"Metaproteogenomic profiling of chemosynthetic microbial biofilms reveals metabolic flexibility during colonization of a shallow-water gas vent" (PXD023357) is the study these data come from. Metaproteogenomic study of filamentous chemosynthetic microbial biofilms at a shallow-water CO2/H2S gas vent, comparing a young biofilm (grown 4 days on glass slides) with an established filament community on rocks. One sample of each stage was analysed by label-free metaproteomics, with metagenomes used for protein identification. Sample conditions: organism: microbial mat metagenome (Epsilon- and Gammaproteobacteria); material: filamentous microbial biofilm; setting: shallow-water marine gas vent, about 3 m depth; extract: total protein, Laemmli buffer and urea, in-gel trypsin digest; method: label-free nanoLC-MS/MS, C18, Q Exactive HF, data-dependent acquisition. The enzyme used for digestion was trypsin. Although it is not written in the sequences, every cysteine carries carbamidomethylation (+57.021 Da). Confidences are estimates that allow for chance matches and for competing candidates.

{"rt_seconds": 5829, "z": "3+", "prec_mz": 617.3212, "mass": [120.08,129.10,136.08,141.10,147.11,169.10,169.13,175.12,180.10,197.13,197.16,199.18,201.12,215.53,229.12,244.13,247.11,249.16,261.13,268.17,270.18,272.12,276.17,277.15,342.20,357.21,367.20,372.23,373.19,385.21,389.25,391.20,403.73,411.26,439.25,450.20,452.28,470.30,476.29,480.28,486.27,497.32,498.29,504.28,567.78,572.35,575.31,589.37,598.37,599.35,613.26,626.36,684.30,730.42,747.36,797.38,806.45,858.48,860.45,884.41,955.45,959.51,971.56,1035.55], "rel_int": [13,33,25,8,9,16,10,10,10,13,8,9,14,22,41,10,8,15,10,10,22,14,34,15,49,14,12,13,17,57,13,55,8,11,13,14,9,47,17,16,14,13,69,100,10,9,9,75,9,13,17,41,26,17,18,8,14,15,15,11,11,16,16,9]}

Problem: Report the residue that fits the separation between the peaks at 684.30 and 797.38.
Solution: The gap amounts to 113.08; the matching residue is leucine or isoleucine (L/I) at residue mass 113.08.

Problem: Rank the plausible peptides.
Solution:
#1 RIINEPTAASLAYGMDK - secure, 99%

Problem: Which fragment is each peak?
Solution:
mz,ion
129.10,y1-H2O
136.08,imm(Y)
147.11,y1
244.13,y2-H2O
403.73,b7-H2O(2+)
439.25,b8-H2O(2+)
450.20,y4
497.32,b4
575.31,b11-NH3(2+)
598.37,a5
613.26,y5
626.36,b5
684.30,y6
797.38,y7
806.45,b7-H2O
884.41,y8
955.45,y9
1035.55,b10-H2O

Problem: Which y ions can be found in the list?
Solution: y1, y4, y5, y6, y7, y8 and y9.

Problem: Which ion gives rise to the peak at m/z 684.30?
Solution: The signal at m/z 684.30 is annotated y6: the last 6 residues (AYGMDK), charge 1+.

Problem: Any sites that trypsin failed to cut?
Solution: 1, on the C-terminal side of R1.

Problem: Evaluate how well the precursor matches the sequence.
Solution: A theoretical m/z of 617.3207 puts the error at +0.7 ppm.